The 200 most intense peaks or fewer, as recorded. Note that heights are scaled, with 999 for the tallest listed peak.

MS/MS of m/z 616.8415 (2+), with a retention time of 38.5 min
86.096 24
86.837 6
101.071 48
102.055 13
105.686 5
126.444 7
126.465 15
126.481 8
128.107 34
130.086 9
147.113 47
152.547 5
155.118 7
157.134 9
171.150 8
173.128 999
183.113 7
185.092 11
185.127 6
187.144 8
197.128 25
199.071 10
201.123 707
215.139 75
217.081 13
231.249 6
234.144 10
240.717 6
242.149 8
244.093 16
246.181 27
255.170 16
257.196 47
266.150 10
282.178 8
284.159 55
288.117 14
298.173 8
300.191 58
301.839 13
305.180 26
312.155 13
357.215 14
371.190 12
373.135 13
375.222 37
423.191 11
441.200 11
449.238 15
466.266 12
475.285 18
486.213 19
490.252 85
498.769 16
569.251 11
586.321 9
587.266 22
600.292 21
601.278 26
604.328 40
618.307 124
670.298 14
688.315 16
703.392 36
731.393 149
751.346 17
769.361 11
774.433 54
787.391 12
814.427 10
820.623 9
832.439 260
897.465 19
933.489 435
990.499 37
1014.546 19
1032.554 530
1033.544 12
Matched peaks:
  86.096 L/I immonium
  101.071 Q immonium
  102.055 E immonium
  130.086 y1-NH3
  147.113 y1
  173.128 a2
  183.113 b2-H2O
  187.144 int TL-CO
  197.128 int TL-H2O
  201.123 b2
  215.139 int TL
  242.149 int LQ
  244.093 int QD
  246.181 y2
  282.178 b3-H2O
  300.191 b3
  357.215 y3-H2O
  373.135 int QDE
  375.222 y3
  490.252 y4
  600.292 y5-H2O
  601.278 y5-NH3
  731.393 y6
  814.427 y7-H2O
  832.439 y7
  933.489 y8
  1014.546 y9-H2O
  1032.554 y9
Top candidate: TVVTTLQDEVK
Estimated probability: 99%
Error: +2.0 ppm
Explained intensity: 80%
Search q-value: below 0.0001
Source protein: Nucleoprotein TPR/MLP1 domain-containing protein (SMACR_00642, A0A8S8ZY40)
Species: Sordaria macrospora
Observed mass: 1231.668 Da

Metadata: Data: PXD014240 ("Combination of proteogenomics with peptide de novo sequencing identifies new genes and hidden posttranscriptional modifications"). The sample was prepared from Sordaria macrospora. Digestion of the proteins employed trypsin.